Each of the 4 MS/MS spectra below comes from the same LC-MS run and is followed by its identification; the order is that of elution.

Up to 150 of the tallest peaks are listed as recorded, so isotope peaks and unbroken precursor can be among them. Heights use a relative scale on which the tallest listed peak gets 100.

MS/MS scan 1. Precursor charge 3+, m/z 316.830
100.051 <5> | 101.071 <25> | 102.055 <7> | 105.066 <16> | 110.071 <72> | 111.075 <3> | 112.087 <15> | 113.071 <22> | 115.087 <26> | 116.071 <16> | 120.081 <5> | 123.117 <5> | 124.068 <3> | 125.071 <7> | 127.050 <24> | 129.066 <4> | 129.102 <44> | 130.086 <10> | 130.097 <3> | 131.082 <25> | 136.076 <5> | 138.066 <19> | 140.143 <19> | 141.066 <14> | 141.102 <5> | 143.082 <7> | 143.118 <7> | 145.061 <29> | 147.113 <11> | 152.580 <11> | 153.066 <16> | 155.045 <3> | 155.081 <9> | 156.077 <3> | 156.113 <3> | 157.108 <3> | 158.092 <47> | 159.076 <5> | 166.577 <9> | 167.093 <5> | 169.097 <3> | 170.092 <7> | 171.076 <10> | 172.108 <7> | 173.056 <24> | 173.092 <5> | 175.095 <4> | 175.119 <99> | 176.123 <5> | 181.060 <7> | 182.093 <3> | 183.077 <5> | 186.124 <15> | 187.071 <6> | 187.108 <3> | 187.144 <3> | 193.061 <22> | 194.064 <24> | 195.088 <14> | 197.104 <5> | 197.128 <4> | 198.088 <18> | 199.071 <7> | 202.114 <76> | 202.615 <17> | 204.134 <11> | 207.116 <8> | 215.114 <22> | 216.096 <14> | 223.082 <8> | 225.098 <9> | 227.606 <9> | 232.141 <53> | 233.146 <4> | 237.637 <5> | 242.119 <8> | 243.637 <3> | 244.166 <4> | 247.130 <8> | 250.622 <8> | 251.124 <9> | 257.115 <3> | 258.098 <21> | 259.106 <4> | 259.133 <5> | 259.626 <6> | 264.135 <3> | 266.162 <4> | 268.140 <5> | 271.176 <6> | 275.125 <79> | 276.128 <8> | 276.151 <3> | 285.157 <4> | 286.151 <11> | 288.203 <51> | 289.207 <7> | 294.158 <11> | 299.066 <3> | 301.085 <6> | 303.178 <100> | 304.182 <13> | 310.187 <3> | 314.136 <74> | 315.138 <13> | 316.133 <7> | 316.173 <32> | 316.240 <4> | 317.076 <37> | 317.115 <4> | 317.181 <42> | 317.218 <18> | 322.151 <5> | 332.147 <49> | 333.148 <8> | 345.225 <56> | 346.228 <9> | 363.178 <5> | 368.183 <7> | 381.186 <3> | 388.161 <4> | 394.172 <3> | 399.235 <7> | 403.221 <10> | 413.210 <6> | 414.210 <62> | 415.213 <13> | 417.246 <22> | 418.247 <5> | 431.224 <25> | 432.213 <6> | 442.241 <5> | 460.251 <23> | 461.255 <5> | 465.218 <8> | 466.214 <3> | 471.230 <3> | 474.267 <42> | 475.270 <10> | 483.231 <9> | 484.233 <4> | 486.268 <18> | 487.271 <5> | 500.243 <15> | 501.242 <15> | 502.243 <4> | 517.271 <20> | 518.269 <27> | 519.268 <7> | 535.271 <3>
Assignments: 175.12: y1 | 232.14: y2 | 303.18: y3 | 518.27: y5 | 275.13: b2 | 138.07: b2++ | 332.15: b3 | 166.58: b3++ | 259.63: b5++ | 157.11: y1-H2O | 158.09: y1-NH3 | 215.11: y2-NH3 | 286.15: y3-NH3 | 414.21: y4-NH3 | 501.24: y5-NH3 | 251.12: y5-NH3++ | 257.12: b2-H2O | 314.14: b3-H2O | 250.62: b5-H2O++ | 247.13: a2 | 129.07: internal-AG | 167.09: internal-HG-CO | 169.10: internal-VS-H2O | 187.11: internal-VS | 195.09: internal-HG | 198.09: internal-SQ-H2O | 216.10: internal-SQ | 294.16: internal-HGV | 381.19: internal-HGVS | 101.07: imm(Q) | 110.07: imm(H) | 112.09: imm(R-NH3) | 111.08: imm(H) iso1 | 176.12: y1 iso1 | 233.15: y2 iso1 | 276.13: b2 iso1 | 304.18: y3 iso1 | 315.14: b3-H2O iso1 | 333.15: b3 iso1 | 415.21: y4-NH3 iso1 | 502.24: y5-NH3 iso1 | 519.27: y5 iso1
Hits: {"HHGVSQAGR": 0.99}
Matched intensity: 43% | Bonds covered: 7 of 8

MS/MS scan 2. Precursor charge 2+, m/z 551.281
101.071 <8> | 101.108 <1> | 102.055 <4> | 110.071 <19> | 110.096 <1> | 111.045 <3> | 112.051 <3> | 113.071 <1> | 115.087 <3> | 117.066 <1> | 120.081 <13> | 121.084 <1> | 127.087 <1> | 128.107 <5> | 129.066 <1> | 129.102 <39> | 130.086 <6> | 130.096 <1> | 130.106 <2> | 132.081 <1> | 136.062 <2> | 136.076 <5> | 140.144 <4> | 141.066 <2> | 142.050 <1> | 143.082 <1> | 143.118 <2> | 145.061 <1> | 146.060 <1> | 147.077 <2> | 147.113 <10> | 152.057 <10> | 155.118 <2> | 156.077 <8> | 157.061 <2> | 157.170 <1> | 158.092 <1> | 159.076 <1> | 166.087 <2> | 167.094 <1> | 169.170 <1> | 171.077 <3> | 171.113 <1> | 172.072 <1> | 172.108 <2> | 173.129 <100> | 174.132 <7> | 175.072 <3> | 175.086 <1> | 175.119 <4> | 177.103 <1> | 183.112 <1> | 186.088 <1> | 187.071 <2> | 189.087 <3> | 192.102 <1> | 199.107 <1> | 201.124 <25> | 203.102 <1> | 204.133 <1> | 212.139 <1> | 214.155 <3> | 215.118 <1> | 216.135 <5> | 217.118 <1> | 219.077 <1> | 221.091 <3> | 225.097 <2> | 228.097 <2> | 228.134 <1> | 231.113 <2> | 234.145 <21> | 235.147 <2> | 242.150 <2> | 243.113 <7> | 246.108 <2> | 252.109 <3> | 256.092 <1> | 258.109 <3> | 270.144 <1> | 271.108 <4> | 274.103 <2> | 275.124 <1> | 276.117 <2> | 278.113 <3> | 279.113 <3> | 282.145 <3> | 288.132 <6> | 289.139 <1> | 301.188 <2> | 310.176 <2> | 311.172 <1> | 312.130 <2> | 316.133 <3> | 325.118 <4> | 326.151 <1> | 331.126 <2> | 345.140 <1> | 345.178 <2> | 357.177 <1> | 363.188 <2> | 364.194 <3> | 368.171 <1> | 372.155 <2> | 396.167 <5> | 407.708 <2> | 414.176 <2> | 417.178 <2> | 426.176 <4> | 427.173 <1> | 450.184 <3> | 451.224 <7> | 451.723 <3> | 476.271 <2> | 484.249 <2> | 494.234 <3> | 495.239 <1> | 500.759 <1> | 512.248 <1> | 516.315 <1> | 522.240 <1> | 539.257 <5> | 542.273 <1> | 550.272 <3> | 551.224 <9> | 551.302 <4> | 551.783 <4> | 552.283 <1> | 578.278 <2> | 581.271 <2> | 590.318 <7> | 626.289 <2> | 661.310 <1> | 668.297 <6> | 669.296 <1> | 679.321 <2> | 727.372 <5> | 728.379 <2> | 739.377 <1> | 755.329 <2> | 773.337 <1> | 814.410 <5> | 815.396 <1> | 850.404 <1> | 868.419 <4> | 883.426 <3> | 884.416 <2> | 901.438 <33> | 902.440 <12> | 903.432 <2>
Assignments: 147.11: y1 | 234.15: y2 | 363.19: y3 | 476.27: y4 | 590.32: y5 | 727.37: y6 | 364.19: y6++ | 814.41: y7 | 407.71: y7++ | 901.44: y8 | 451.22: y8++ | 500.76: y9++ | 201.12: b2 | 512.25: b5 | 626.29: b6 | 739.38: b7 | 868.42: b8 | 129.10: y1-H2O | 130.09: y1-NH3 | 216.14: y2-H2O | 217.12: y2-NH3 | 345.18: y3-H2O | 883.43: y8-H2O | 884.42: y8-NH3 | 183.11: b2-H2O | 270.14: b3-H2O | 357.18: b4-H2O | 494.23: b5-H2O | 850.40: b8-H2O | 173.13: a2 | 484.25: a5 | 542.27: prec-H2O++ | 147.08: internal-SS-CO | 157.06: internal-SS-H2O | 175.07: internal-SS | 225.10: internal-SH | 228.13: internal-NL | 252.11: internal-HN | 312.13: internal-SSH | 426.18: internal-SSHN | 101.11: imm(K) | 102.06: imm(E) | 110.07: imm(H) | 130.11: y1-H2O iso1 | 174.13: a2 iso1 | 235.15: y2 iso1 | 451.72: y8++ iso1 | 495.24: b5-H2O iso1 | 728.38: y6 iso1 | 902.44: y8 iso1
Hits: {"TVSSHNLESK": 0.99}
Matched intensity: 61% | Bonds covered: 9 of 9

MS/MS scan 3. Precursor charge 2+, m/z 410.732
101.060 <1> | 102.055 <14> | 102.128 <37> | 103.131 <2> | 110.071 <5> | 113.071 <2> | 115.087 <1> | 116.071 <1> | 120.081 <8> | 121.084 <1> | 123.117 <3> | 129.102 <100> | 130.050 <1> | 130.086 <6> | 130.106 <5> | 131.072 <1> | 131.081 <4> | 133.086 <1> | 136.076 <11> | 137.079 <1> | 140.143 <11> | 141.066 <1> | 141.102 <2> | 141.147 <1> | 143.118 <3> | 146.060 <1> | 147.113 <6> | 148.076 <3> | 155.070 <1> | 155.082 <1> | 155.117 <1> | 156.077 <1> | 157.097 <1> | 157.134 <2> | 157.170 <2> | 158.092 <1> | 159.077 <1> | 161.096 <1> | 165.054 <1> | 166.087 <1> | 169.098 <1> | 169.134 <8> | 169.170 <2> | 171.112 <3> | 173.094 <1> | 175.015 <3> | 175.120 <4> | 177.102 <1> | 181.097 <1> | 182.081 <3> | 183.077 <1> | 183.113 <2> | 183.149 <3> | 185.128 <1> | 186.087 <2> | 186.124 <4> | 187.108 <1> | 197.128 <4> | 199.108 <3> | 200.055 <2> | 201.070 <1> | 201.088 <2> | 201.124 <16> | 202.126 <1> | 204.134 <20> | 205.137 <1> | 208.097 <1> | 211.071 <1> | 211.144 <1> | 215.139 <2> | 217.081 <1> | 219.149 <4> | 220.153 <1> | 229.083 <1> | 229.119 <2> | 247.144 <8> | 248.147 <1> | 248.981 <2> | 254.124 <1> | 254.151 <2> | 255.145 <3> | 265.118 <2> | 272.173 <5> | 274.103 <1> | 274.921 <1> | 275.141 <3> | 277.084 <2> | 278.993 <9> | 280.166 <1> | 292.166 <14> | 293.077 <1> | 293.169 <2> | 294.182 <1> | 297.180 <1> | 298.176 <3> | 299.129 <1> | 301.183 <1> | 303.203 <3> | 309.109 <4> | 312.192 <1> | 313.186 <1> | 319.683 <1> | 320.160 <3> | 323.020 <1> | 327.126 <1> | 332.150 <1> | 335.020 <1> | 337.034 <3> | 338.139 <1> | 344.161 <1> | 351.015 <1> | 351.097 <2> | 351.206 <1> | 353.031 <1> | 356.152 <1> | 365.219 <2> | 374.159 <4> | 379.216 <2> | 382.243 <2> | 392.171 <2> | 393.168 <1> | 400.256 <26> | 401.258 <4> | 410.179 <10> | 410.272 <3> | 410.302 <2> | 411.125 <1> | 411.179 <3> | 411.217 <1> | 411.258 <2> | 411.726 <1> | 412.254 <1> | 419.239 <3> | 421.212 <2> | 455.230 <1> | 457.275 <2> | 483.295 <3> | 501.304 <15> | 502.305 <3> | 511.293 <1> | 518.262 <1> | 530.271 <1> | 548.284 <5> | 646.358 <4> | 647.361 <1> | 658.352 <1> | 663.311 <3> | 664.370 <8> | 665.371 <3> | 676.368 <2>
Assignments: 147.11: y1 | 204.13: y2 | 303.20: y3 | 400.26: y4 | 501.30: y5 | 664.37: y6 | 157.10: b1 | 320.16: b2 | 421.21: b3 | 518.26: b4 | 130.09: y1-NH3 | 186.12: y2-H2O | 187.11: y2-NH3 | 382.24: y4-H2O | 483.30: y5-H2O | 646.36: y6-H2O | 129.10: a1 | 292.17: a2 | 169.13: internal-PV-CO | 171.11: internal-TP-CO | 181.10: internal-TP-H2O | 197.13: internal-PV | 199.11: internal-TP | 254.15: internal-PVG | 265.12: internal-YT | 280.17: internal-TPV-H2O | 298.18: internal-TPV | 136.08: imm(Y) | 130.11: a1 iso1 | 137.08: imm(Y) iso1 | 205.14: y2 iso1 | 293.17: a2 iso1 | 401.26: y4 iso1 | 502.31: y5 iso1 | 647.36: y6-H2O iso1 | 665.37: y6 iso1
Hits: {"[+57.0215]-VYTPVGK": 0.85}
Matched intensity: 50% | Bonds covered: 6 of 6

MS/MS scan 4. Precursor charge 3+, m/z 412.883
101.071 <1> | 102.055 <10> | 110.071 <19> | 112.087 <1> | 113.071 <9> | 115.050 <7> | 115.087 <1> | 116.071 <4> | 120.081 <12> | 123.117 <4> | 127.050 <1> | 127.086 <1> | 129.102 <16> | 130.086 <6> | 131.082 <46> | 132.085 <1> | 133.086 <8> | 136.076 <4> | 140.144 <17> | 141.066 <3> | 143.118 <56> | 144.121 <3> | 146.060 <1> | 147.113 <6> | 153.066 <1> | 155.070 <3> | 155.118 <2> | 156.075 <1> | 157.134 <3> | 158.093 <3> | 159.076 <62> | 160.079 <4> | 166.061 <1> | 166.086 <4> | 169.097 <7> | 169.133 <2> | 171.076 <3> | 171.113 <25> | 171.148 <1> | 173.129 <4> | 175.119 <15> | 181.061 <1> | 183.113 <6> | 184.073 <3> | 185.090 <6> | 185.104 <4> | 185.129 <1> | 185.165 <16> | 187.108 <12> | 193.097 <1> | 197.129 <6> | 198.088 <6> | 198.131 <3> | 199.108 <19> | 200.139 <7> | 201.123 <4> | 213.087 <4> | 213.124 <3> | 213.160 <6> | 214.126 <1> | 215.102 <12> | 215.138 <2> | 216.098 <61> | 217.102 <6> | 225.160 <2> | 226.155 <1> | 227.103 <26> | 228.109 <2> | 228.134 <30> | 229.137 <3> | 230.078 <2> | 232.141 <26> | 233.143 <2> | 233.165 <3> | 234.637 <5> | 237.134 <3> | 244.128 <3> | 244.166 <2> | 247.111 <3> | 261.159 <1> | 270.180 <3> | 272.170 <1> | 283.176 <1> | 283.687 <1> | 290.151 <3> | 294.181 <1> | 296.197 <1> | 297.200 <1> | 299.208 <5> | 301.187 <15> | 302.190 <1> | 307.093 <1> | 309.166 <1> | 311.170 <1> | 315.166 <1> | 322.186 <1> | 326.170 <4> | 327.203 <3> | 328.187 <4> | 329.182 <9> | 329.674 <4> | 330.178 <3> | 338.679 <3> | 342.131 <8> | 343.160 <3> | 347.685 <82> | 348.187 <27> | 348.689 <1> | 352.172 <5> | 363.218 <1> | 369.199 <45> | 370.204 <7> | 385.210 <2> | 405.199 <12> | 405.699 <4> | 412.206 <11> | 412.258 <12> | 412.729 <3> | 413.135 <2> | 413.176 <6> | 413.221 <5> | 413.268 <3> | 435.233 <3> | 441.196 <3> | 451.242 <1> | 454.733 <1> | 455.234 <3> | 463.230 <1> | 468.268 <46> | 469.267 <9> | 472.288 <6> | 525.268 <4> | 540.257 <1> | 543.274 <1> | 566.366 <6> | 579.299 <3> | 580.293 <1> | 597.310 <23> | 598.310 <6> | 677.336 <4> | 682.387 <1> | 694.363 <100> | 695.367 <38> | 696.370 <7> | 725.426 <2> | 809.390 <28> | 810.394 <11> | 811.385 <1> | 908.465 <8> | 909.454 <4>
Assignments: 175.12: y1 | 232.14: y2 | 369.20: y3 | 185.10: y3++ | 468.27: y4 | 234.64: y4++ | 597.31: y5 | 694.36: y6 | 347.69: y6++ | 809.39: y7 | 405.20: y7++ | 908.47: y8 | 454.73: y8++ | 159.08: b2 | 216.10: b3 | 329.18: b4 | 543.27: b6 | 158.09: y1-NH3 | 352.17: y3-NH3 | 451.24: y4-NH3 | 579.30: y5-H2O | 290.15: y5-H2O++ | 677.34: y6-NH3 | 338.68: y6-H2O++ | 141.07: b2-H2O | 198.09: b3-H2O | 311.17: b4-H2O | 525.27: b6-H2O | 131.08: a2 | 301.19: a4 | 115.05: internal-GG | 143.12: internal-GL-CO | 171.11: internal-GL | 185.17: internal-LV-CO | 187.11: internal-VD-CO | 199.11: internal-PE-CO | 213.09: internal-DP | 213.16: internal-LV | 215.10: internal-VD | 227.10: internal-PE | 228.13: internal-GGL | 237.13: internal-VH | 270.18: internal-GLV | 326.17: internal-PEV | 327.20: internal-GGLV | 328.19: internal-LVD | 342.13: internal-DPE | 385.21: internal-GLVD | 441.20: internal-VDPE | 463.23: internal-PEVH | 102.06: imm(E) | 110.07: imm(H) | 112.09: imm(R-NH3) | 132.09: a2 iso1 | 144.12: internal-GL-CO iso1 | 160.08: b2 iso1 | 217.10: b3 iso1 | 228.11: internal-PE iso1 | 229.14: internal-GGL iso1 | 233.14: y2 iso1 | 302.19: a4 iso1 | 348.19: y6++ iso1 | 348.69: y6++ iso2 | 370.20: y3 iso1 | 405.70: y7++ iso1 | 469.27: y4 iso1 | 598.31: y5 iso1 | 695.37: y6 iso1 | 696.37: y6 iso2 | 810.39: y7 iso1
Hits: {"TGGLVDPEVHGR": 0.99}
Matched intensity: 78% | Bonds covered: 10 of 11

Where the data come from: Derived from Homo sapiens. Recorded for this sample: material: skin stratum corneum (tape strip); clinical group: actinic keratosis lesion. Proteins were digested with trypsin. MS instrument: Q Exactive | fragmentation: HCD.